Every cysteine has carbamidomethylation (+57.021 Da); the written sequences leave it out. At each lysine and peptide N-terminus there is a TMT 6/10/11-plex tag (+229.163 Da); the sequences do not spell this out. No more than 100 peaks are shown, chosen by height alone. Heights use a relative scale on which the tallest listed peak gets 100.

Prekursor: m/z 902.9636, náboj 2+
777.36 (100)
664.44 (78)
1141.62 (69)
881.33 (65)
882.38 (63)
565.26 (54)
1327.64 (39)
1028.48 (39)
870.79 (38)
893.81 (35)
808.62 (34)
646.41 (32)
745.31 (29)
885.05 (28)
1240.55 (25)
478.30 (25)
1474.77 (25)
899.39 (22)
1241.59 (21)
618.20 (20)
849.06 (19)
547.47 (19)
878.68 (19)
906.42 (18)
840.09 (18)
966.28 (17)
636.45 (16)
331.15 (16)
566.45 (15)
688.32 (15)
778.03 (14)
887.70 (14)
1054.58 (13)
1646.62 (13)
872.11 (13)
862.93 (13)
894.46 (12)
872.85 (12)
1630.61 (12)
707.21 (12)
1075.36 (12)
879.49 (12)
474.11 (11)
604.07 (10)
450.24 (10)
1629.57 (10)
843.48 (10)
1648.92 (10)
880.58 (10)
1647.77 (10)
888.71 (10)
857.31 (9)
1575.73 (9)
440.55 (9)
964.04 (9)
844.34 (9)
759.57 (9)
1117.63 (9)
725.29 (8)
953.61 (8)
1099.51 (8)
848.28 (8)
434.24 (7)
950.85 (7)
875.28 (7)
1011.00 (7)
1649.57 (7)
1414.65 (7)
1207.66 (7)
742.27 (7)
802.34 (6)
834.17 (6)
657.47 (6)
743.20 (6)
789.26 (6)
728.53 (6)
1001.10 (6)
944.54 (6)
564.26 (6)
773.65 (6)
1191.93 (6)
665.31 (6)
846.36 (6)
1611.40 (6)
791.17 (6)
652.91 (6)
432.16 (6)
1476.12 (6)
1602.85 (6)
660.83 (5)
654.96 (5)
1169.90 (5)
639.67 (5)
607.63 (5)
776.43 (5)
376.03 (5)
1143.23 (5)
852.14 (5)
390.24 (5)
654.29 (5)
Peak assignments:
y7	688.32
y8	745.31
y9	802.34
y10	899.39
y11	1028.48
y12	1141.62
y13	1240.55
y14	1327.64
y15	1474.77
b1	331.15
b2	478.30
b3	565.26
b5	777.36
b6	906.42
b9	1117.63
b4-H2O	646.41
b5-H2O	759.57
b9-H2O	1099.51
a2	450.24
a4	636.45
a15	1602.85
b4 or y14^2	664.44
p-H2O^2	893.81
b3 isotope	566.45
y13 isotope	1241.59
ID: TFSVLEPGGPGGCAAR (99%)
Mods: only the fixed ones; Theoretical neutral mass: 1803.9141 Da; Bond coverage: 9 of 15; Protein match: N-acetylglucosamine-1-phosphodiester alpha-N-acetylglucosaminidase (NAGPA, Q9UK23); Protein positions: 103-118; Stretches of unproven order: P10-R16

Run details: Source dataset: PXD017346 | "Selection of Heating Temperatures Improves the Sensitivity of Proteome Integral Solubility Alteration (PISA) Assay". Material from Homo sapiens was analysed. Sample details: material: cell line lysate. For digestion, trypsin was used. MS instrument: Orbitrap Fusion | fragmentation: CID. MS2 resolution: low (0.5 m/z tolerance).